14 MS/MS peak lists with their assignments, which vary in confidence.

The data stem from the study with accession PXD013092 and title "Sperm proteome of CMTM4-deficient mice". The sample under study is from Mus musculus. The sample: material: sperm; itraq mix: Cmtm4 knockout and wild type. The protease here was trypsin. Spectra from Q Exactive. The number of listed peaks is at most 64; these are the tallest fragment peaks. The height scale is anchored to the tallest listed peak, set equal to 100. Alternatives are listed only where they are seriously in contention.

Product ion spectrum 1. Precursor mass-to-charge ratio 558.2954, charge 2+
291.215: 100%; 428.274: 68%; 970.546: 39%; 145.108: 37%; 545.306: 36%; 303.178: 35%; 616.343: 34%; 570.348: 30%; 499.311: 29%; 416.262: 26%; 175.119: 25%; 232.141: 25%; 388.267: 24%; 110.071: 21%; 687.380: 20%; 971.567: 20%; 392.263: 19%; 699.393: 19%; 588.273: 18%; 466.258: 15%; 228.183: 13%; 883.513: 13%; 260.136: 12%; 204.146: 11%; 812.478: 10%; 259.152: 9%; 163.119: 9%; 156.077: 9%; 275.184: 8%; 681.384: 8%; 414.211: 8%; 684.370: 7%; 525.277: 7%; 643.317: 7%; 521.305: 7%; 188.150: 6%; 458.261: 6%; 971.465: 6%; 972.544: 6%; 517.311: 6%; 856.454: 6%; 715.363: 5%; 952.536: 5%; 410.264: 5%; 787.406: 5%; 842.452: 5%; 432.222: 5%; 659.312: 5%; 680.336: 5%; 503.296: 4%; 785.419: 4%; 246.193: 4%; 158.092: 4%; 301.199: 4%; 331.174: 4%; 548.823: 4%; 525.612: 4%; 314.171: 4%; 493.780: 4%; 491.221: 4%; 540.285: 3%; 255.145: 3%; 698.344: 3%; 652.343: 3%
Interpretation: [+144.1021]-DATYETK[+144.1021]
Confidence: 99%
Bond coverage: 6 of 6
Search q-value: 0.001
Observed mass: 1114.576 Da
Annotation:
145.108  tag ion
232.141  a1
260.136  b1
291.215  y1
303.178  a2
331.174  b2
392.263  y2
414.211  b3-H2O
432.222  b3
503.296  y3-H2O
521.305  y3
684.370  y4
785.419  y5
856.454  y6

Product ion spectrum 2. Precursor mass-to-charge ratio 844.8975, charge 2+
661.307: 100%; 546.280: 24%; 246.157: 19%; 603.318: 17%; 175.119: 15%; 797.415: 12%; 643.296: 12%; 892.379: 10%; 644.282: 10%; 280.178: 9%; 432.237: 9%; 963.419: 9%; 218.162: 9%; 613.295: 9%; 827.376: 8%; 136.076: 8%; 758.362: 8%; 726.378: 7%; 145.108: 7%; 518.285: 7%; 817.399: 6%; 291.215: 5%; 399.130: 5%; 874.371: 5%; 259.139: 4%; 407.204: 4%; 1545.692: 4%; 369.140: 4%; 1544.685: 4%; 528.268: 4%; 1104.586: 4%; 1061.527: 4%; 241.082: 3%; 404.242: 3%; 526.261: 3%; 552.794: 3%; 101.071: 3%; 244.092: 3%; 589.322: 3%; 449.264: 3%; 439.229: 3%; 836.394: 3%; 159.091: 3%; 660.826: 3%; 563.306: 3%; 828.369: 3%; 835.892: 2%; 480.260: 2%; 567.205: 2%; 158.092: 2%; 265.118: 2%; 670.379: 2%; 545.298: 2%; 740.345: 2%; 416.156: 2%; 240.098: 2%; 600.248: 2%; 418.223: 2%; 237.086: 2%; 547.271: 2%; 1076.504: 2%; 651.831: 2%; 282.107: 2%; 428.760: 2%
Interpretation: [+144.1021]-Q[-17.0265]EQDTYALSSYTR
Confidence: 35%
Lower-ranked matches: [+144.1021]-QEQ[-17.0265]DTYALSSYTR, 35%; something unlisted, 30%
The peaks do not settle the modification site.
Observed mass: 1687.780 Da
Annotation, assuming the first:
101.071  immonium Q
136.076  immonium Y
145.108  tag ion
158.092  y1-NH3
175.119  y1
259.139  y2-NH3
439.229  y3
526.261  y4
613.295  y5
726.378  y6
797.415  y7
835.892  precursor-H2O 2+
836.394  precursor-H2O 2+ 13C
874.371  b6-H2O
892.379  b6
963.419  b7
1061.527  y9
1076.504  b8

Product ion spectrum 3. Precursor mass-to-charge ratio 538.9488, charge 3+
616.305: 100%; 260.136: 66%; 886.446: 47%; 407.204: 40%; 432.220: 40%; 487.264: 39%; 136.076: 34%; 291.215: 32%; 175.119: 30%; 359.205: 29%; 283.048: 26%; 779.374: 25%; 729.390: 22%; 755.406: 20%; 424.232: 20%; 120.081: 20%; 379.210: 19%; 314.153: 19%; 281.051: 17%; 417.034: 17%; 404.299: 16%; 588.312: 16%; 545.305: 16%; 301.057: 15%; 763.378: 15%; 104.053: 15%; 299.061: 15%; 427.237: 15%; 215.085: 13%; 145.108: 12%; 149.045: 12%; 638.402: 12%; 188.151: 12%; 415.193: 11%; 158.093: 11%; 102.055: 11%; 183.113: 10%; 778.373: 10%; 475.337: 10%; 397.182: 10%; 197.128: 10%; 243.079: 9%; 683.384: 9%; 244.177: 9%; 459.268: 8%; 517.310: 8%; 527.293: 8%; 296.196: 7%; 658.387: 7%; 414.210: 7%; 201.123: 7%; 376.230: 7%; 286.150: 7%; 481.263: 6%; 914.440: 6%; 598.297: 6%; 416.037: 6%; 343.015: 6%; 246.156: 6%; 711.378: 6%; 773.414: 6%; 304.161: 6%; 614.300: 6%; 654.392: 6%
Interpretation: [+144.1021]-VDQEIMN[-17.0265]IIQER
Confidence: 75%
Lower-ranked matches: something unlisted, 25%
Observed mass: 1613.825 Da
Annotation:
102.055  immonium E
104.053  immonium M
145.108  tag ion
158.093  y1-NH3
175.119  y1
244.177  b1
286.150  y2-H2O
304.161  y2
359.205  b2
414.210  y3-H2O
415.193  y3-NH3
432.220  y3
459.268  a3
487.264  b3
527.293  y4-H2O
545.305  y4
588.312  a4
598.297  b4-H2O
616.305  b4
658.387  y5
711.378  b5-H2O
729.390  b5
755.406  y6
886.446  y7

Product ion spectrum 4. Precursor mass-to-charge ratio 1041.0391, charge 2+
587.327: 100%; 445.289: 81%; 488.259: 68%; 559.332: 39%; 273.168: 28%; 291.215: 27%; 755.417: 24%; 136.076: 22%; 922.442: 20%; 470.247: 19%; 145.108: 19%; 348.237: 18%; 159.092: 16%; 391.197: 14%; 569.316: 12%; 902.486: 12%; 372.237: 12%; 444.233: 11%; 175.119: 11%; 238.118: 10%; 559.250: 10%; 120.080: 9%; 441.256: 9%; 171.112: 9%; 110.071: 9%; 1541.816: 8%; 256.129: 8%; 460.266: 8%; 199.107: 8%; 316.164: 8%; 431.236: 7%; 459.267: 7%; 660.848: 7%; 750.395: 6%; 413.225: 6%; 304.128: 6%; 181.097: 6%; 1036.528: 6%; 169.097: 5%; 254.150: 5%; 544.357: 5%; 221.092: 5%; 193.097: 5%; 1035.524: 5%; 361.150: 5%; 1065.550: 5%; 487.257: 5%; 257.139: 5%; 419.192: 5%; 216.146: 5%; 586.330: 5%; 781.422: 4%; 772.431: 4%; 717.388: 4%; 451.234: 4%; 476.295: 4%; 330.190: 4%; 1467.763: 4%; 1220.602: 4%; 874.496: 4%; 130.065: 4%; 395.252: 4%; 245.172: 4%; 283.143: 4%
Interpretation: [+144.1021]-QVSQYGDLANWMVPGK[+144.1021]
Confidence: 99%
Bond coverage: 12 of 15
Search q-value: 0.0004
Observed mass: 2080.064 Da
Annotation:
136.076  immonium Y
145.108  tag ion
159.092  immonium W
193.097  internal YG-CO
221.092  internal YG
245.172  a1
254.150  internal VPG
273.168  b1
291.215  y1
348.237  y2
372.237  b2
441.256  b3-H2O
445.289  y3
459.267  b3
544.357  y4
559.332  a4
569.316  b4-H2O
587.327  b4
750.395  b5
922.442  b7
1035.524  b8
1036.528  b8 13C
1220.602  b10

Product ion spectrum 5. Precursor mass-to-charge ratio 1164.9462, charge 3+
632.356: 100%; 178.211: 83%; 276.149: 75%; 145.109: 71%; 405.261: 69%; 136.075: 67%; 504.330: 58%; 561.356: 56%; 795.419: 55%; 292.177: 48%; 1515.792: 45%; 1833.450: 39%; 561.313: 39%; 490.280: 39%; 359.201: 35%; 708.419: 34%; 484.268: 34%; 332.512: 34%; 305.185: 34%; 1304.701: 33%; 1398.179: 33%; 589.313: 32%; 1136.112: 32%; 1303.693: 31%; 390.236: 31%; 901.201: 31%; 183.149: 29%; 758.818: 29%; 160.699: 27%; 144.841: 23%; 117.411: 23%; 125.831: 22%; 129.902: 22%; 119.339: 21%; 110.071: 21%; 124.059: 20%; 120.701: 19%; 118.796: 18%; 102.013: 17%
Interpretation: [+144.1021]-MITAAYVPLPTYHNLFPDSMTATQLLVPSR via the M+1 peak
Confidence: 85%
Lower-ranked matches: something unlisted, 15%
Bond coverage: 8 of 29
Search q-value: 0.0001
Taxon: Mus musculus
Observed mass: 3491.817 Da (M+1 peak)
Annotation:
110.071  immonium H
136.075  immonium Y
145.109  tag ion
276.149  b1
359.201  y3
490.280  b3
561.313  b4
632.356  b5
795.419  b6
1303.693  y12
1304.701  y12 13C
1515.792  y14

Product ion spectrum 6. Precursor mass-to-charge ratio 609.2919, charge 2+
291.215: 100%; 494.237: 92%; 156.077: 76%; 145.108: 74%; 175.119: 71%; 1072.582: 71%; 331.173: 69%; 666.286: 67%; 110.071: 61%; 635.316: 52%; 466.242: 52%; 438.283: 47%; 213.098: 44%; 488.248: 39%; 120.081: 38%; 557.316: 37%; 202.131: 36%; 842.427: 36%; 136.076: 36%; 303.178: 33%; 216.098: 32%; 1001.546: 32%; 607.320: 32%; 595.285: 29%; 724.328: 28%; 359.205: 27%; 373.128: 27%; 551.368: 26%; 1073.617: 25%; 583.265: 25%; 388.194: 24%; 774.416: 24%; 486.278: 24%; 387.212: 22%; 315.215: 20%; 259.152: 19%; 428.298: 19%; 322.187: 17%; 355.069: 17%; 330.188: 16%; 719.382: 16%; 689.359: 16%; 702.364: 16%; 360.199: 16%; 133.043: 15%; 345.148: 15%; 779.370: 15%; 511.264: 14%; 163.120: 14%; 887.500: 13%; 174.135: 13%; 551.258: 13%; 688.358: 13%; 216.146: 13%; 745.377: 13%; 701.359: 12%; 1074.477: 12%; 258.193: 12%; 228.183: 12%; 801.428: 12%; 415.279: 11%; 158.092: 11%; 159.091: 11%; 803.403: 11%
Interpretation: [+144.1021]-VDEFPLC[+57.0215]GH
Confidence: 99%
Bond coverage: 6 of 8
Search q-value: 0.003
Observed mass: 1216.569 Da
Annotation:
110.071  immonium H
120.081  immonium F
133.043  immonium C(cam)
145.108  tag ion
156.077  y1
213.098  y2
359.205  b2
373.128  y3
488.248  b3
583.265  y5
607.320  a4
635.316  b4

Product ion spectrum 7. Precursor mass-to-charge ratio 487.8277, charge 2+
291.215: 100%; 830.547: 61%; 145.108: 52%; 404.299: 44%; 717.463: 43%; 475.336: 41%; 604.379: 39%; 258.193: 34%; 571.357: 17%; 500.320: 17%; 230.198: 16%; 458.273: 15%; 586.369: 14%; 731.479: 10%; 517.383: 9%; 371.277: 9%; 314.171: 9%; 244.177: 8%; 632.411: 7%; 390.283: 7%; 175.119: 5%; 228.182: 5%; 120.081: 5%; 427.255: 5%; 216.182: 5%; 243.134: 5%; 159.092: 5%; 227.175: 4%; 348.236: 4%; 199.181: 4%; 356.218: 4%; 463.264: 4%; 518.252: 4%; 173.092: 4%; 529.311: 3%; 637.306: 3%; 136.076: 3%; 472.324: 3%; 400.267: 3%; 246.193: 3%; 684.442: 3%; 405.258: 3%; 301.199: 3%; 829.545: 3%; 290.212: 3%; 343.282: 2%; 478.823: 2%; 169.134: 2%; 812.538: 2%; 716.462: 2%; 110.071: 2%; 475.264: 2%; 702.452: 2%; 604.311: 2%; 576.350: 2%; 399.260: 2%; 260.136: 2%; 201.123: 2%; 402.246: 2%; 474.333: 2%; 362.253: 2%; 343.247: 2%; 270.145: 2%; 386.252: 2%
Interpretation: no reliable match
Observed mass: 973.641 Da

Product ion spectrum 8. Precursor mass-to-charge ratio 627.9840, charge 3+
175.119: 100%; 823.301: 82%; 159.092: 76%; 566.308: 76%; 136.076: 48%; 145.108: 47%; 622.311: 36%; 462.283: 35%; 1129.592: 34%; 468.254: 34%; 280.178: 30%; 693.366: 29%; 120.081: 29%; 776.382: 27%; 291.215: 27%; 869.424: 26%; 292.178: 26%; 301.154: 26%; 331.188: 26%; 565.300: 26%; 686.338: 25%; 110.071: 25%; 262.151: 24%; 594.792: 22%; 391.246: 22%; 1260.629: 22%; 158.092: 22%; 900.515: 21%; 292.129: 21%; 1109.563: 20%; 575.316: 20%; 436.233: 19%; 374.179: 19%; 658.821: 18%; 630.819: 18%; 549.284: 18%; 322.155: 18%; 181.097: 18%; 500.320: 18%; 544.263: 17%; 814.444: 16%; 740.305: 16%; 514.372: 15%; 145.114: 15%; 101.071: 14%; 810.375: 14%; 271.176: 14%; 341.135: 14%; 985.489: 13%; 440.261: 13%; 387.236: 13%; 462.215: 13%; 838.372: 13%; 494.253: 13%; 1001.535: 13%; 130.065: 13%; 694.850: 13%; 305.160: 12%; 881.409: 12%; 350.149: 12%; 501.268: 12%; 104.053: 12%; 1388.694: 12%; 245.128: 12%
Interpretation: unassigned
Observed mass: 1880.930 Da

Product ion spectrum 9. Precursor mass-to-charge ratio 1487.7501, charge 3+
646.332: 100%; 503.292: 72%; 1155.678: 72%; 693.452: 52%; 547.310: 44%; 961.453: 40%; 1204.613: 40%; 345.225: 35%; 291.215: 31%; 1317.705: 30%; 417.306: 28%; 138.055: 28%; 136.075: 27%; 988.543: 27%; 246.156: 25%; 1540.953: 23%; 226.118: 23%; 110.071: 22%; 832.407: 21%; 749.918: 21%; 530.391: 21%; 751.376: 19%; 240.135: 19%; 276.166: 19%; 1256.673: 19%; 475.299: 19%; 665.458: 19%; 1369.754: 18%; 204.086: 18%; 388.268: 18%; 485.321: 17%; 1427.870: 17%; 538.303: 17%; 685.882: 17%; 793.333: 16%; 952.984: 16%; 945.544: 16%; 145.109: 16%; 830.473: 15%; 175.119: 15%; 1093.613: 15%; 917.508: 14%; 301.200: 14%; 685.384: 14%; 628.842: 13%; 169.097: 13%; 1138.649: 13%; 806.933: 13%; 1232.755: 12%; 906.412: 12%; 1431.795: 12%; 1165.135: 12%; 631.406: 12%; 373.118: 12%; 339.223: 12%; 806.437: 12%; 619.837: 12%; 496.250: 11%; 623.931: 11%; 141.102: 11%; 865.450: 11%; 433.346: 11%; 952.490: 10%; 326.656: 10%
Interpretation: [+144.1021]-K[+144.1021]LYPSESYLQNYEVAYPDC[+57.0215]SPVHLISEASLVDLNTR via the M+2 peak
Confidence: 85%
Lower-ranked matches: something unlisted, 15%
Bond coverage: 16 of 35
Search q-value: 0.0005
Taxon: Mus musculus
Observed mass: 4460.228 Da (M+2 peak)
Annotation:
110.071  immonium H
136.075  immonium Y
145.109  tag ion
175.119  y1
276.166  y2
373.118  internal PDC[+57.0215]
417.306  b1
503.292  y4
530.391  b2
538.303  b7-H2O 2+
547.310  b7 2+
619.837  b8-H2O 2+
628.842  b8 2+
665.458  a3
685.384  b9 2+
685.882  b9 2+ 13C
693.452  b3
806.437  b11 2+
806.933  b11 2+ 13C
830.473  y7
917.508  y8
952.490  b13 2+
952.984  b13 2+ 13C
988.543  y9
1093.613  b7
1204.613  y11
1256.673  b8
1317.705  y12
1369.754  b9

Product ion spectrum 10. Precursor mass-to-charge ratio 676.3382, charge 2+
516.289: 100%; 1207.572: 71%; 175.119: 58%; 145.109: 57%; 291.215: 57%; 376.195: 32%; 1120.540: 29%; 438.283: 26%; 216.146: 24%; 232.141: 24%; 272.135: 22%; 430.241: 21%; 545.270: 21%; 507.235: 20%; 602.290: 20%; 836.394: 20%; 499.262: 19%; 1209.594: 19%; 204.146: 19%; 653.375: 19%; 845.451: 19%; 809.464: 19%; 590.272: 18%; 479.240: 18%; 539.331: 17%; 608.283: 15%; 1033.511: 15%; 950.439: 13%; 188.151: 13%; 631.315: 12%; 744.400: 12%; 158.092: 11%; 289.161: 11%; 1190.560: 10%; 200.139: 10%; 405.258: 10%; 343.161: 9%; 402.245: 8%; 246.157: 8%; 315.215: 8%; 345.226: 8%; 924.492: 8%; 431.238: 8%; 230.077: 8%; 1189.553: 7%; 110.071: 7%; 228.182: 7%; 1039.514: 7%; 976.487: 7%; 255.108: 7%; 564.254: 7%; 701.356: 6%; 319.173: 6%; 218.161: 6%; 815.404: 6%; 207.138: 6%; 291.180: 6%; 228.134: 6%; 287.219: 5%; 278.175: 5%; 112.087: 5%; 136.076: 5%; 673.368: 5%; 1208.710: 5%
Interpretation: [+144.1021]-SSGMTLDNINR
Confidence: 99%
Bond coverage: 10 of 10
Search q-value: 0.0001
Taxon: Mus musculus
Observed mass: 1350.662 Da
Annotation:
112.087  immonium R-NH3
145.109  tag ion
158.092  y1-NH3
175.119  y1
200.139  internal NI-CO
204.146  a1
228.134  internal NI
230.077  internal DN
232.141  b1
272.135  y2-NH3
289.161  y2
291.180  a2
319.173  b2
343.161  internal LDN
376.195  b3
402.245  y3
479.240  a4
499.262  y4-NH3
507.235  b4
516.289  y4
590.272  b5-H2O
608.283  b5
631.315  y5
744.400  y6
836.394  b7
845.451  y7
950.439  b8
976.487  y8
1033.511  y9
1120.540  y10

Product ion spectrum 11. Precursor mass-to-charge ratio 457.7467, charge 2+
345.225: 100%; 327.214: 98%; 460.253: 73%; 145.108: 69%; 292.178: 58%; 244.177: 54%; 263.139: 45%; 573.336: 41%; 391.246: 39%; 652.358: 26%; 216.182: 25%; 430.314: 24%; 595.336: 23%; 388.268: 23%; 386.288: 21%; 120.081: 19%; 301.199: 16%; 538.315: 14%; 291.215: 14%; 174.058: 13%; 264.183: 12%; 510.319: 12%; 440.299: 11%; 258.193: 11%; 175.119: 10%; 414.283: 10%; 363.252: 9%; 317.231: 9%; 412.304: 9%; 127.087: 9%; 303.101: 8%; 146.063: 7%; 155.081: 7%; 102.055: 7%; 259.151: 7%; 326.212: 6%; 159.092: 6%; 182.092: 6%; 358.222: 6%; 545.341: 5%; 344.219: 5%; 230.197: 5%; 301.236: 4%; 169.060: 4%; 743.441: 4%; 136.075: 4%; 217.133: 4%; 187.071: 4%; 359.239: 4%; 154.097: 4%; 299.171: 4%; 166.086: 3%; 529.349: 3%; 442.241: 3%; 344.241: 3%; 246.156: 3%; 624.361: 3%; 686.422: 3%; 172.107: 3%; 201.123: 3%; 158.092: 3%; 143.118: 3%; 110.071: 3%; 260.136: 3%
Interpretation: [+144.1021]-FVFGGPF
Confidence: 99%
Bond coverage: 6 of 6
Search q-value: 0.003
Observed mass: 913.479 Da
Annotation:
120.081  immonium F
145.108  tag ion
166.086  y1
263.139  y2
264.183  a1
292.178  b1
363.252  a2
391.246  b2
510.319  a3
538.315  b3
595.336  b4
624.361  a5
652.358  b5

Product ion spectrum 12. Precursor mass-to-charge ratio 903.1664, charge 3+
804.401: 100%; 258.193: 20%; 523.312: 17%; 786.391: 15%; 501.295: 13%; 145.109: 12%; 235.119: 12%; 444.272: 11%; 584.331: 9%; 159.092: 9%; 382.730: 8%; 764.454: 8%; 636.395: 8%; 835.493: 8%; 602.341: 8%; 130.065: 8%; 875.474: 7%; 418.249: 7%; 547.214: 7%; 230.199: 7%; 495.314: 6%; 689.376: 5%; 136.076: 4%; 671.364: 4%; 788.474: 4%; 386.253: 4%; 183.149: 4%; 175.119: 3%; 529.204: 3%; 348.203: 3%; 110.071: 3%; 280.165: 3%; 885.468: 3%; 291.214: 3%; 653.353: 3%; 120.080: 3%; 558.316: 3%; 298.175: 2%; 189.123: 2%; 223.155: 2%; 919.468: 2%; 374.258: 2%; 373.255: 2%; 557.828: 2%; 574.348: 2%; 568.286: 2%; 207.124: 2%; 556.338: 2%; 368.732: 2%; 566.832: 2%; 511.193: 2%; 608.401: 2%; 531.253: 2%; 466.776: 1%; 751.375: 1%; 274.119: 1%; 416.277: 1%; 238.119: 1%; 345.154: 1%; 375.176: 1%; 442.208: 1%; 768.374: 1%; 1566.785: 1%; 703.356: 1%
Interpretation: [+144.1021]-IHQLQVRVN[+0.9840]GWEQVSPVSVDK[+144.1021]
Confidence: 35%
Lower-ranked matches: [+144.1021]-IHQLQVRVNGWEQVSPVSVDK[+144.1021] via the M+1 peak, 20%; something unlisted, 45%
Either deamidation, or the instrument picked a heavier isotope.
Observed mass: 2706.477 Da
Annotation, assuming the first:
110.071  immonium H
145.109  tag ion
159.092  immonium W
189.123  b2-H2O 2+
230.199  a1
258.193  b1
291.214  y1
382.730  b5 2+
495.314  a3
523.312  b3
608.401  a4
636.395  b4
764.454  b5
786.391  y13-H2O 2+

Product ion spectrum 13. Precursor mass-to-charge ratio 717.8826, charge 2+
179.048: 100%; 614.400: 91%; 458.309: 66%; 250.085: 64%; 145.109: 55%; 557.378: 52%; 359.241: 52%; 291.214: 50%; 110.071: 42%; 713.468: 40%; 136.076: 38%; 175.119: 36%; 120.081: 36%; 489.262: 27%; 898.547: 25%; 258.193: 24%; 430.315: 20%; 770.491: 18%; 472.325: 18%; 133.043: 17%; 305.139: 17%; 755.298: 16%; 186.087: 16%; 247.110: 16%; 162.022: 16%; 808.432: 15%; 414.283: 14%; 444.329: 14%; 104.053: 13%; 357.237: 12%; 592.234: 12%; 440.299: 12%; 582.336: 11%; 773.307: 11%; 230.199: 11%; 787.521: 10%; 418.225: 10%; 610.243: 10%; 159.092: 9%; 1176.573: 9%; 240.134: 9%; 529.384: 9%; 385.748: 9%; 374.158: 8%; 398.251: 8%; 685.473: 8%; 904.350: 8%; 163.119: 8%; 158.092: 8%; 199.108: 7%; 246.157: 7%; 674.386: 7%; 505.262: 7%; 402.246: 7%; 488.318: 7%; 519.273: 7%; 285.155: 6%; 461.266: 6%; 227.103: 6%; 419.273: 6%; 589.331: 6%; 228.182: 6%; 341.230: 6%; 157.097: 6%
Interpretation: [+144.1021]-ITVVGVGQVGMAC[+57.0215]
Confidence: 99%
Bond coverage: 10 of 12
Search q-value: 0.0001
Taxon: Mus musculus
Observed mass: 1433.751 Da
Annotation:
104.053  immonium M
133.043  immonium C(cam)
145.109  tag ion
157.097  internal VG
158.092  internal GQ-CO
179.048  y1
186.087  internal GQ
230.199  a1
250.085  y2
258.193  b1
285.155  internal VGQ
341.230  b2-H2O
359.241  b2
430.315  a3
440.299  b3-H2O
458.309  b3
529.384  a4
557.378  b4
614.400  b5
685.473  a6
713.468  b6
770.491  b7
898.547  b8

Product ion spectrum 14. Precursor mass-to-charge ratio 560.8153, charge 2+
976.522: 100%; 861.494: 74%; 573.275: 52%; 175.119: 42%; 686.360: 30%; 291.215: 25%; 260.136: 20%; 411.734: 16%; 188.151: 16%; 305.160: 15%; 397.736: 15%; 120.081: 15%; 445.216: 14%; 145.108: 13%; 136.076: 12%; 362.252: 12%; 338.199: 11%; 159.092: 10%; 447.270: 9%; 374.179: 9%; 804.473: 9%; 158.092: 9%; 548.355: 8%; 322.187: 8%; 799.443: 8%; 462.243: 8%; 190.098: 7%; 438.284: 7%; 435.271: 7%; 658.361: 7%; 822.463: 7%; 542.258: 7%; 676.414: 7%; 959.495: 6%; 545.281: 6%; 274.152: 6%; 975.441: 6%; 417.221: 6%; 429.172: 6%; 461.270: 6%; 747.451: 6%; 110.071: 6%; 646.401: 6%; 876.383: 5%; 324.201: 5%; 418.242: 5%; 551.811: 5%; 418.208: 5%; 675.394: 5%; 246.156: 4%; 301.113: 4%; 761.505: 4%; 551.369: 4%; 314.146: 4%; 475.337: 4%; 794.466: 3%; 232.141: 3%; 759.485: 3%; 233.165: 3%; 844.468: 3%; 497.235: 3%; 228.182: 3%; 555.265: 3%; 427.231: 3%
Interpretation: [+144.1021]-DGGAQLLFR
Confidence: 99%
Bond coverage: 8 of 8
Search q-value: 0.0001
Taxon: Mus musculus
Observed mass: 1119.616 Da
Annotation:
120.081  immonium F
145.108  tag ion
158.092  y1-NH3
175.119  y1
232.141  a1
260.136  b1
305.160  y2-NH3
314.146  internal GGAQ
322.187  y2
374.179  b3
417.221  a4
418.242  y3-NH3
435.271  y3
445.216  b4
545.281  a5
548.355  y4
551.811  precursor-H2O 2+
555.265  b5-H2O
573.275  b5
658.361  a6
676.414  y5
686.360  b6
747.451  y6
799.443  b7
804.473  y7
844.468  y8-NH3
861.494  y8